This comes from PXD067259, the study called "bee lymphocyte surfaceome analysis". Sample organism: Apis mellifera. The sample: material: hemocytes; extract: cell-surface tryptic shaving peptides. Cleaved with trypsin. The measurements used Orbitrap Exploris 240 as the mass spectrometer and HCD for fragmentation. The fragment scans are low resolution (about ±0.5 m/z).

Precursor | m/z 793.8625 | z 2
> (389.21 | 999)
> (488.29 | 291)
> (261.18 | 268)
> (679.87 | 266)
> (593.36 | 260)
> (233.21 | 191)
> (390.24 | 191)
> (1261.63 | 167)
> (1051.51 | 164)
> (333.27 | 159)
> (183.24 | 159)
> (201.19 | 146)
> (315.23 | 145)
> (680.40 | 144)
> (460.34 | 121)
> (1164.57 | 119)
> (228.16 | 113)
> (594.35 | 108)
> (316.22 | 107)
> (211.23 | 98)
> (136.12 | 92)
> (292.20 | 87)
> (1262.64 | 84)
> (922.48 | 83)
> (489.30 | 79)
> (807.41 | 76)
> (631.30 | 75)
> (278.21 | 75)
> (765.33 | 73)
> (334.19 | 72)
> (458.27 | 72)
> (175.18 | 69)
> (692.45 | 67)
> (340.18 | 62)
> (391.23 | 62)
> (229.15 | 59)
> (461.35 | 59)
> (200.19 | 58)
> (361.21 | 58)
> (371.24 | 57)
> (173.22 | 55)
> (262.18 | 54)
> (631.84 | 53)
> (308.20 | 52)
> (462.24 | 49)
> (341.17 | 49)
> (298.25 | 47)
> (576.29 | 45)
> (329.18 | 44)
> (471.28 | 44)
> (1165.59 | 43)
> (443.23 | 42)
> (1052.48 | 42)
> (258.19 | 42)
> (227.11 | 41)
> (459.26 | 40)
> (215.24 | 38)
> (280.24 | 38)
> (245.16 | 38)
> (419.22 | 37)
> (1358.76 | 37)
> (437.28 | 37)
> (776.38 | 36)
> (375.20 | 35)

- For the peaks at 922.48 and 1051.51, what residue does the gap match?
  A gap of 129.03 fits glutamate (E), residue mass 129.04.

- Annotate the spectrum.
  175.18 = y1 +R, 262.18 = y2 +S, 333.27 = y3 +A, 692.45 = y6 +TEE, 807.41 = y7 +D, 922.48 = y8 +D, 1051.51 = y9 +E, 1164.57 = y10 +L, 1261.63 = y11 +P, 631.30 = y11 2+, 1358.76 = y12 +P, 679.87 = y12 2+, 229.15 = b2 +EV, 245.16 = y2-NH3, 315.23 = y3-H2O, 211.23 = b2-H2O, 308.20 = b3-H2O, 201.19 = a2, 298.25 = a3, 1052.48 = y9 M+1, 1165.59 = y10 M+1, 1262.64 = y11 M+1

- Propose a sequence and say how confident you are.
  {"EVPPLEDDTEEASR": "almost certain"}

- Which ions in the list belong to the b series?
  b2.

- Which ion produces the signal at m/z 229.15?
  The signal at m/z 229.15 is annotated b2: the first 2 residues (EV), charge 1+.